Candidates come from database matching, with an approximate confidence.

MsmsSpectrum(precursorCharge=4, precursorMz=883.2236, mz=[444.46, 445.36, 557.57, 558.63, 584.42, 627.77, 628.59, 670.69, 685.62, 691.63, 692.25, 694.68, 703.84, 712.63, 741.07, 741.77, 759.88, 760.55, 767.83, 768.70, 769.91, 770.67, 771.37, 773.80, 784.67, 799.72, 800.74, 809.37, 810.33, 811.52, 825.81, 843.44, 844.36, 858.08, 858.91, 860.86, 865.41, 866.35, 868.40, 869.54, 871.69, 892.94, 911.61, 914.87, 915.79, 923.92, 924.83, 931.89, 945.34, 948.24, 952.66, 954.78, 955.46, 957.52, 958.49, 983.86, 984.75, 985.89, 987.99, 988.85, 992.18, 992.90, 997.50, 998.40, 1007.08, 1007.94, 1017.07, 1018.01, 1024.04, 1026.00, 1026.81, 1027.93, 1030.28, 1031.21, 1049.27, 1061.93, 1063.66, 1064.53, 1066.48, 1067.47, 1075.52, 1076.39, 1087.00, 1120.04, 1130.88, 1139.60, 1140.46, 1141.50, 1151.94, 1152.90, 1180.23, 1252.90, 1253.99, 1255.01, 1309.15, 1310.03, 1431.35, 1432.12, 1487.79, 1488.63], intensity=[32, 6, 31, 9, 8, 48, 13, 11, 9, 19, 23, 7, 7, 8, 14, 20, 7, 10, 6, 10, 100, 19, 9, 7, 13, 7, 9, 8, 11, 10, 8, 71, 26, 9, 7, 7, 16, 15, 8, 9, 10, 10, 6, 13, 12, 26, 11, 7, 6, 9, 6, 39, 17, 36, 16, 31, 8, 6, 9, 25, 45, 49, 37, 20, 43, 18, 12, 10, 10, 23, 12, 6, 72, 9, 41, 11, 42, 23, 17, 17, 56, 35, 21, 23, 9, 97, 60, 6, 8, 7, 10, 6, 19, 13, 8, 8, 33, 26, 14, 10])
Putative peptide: FKLDDENEAETILVEVFGVKPELDELIGLVR
Assignment confidence: 99%
Modifications: none
Molecular formula: C160H257N37O52
Theoretical neutral mass: 3528.8603 Da
Precursor mass error: +1.4 ppm
Matched intensity: 20%
Bond coverage: 9 of 30
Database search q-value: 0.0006
Protein: C2 domain-containing protein (SELMODRAFT_442595, D8RU95)
Location: 59-89
Precursor neutral mass: 3528.865 Da
Order not fixed by the main ion series: F1-T11, I12-V14, F17-G18, K20-D24, E25-L26, G28-R31
Fragment annotation: y15++ = 843.44, b19++ = 1075.52, b26+++ = 992.18, y17++ = 957.52, y4 = 444.46, y5 = 557.57, b16++ = 923.92, b18++ = 1026.00, y20++ = 1120.04, y12++ = 691.63, y16++ = 892.94, y5 isotope = 558.63, b14++ = 809.37, y7 = 799.72, y4 isotope = 445.36

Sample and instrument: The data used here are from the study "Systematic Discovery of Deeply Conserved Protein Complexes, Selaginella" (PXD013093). The sample originates from Selaginella moellendorffii. Experimental condition: run type: fraction series; material: green tissue; extract: native protein extract, size exclusion chromatography; fraction: SEC fraction 23. Protease used: trypsin. The experiment used Orbitrap Fusion Lumos as its mass spectrometer. The fragment scans are low resolution (about ±0.5 m/z).